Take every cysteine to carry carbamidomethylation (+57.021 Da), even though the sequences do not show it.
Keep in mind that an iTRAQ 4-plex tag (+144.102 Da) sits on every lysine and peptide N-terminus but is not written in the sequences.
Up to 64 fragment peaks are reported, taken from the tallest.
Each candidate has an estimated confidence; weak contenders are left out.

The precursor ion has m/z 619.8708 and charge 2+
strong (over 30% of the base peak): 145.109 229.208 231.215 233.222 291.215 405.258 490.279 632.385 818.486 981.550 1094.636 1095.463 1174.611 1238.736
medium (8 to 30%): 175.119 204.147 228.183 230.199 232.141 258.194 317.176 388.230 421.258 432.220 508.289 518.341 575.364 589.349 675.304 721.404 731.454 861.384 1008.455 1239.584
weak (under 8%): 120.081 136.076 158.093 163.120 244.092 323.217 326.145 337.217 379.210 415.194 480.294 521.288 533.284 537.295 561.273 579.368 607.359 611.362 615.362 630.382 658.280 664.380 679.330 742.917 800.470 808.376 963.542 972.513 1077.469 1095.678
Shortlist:
* LYSVGGLNK	near certain
Modifications: only the fixed ones
Calculated mass: 1237.7274 Da
Precursor error: -0.3 ppm
Explained intensity: 50%
Bonds covered: 8 of 8
Order not fixed by the main ion series: none
Fragment annotation: 136.076 = immonium Y, 145.109 = intact tag, 230.199 = a1+, 258.194 = b1+, 291.215 = y1+, 388.230 = y2-NH3+, 405.258 = y2+, 421.258 = b2+, 480.294 = a3+, 490.279 = b3-H2O+, 508.289 = b3+, 518.341 = y3+, 575.364 = y4+, 589.349 = b4-H2O+, 607.359 = b4+, 611.362 = precursor-NH3++, 615.362 = y5-NH3+, 632.385 = y5+, 664.380 = b5+, 721.404 = b6+, 731.454 = y6+, 800.470 = y7-H2O+, 818.486 = y7+, 963.542 = y8-H2O+, 981.550 = y8+, 1238.736 = precursor+

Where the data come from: Sample origin: Neisseria gonorrhoeae. Conditions of this sample: material: cells; medium: GC agar; time: 20 h growth; extract: whole-cell lysate, tryptic peptides; itraq channels: reference strain ATCC 49226 (114) and three cephalosporin-resistant clinical isolates (115, 116, 117). Protease: trypsin. The mass spectrometer used for acquisition was Q Exactive.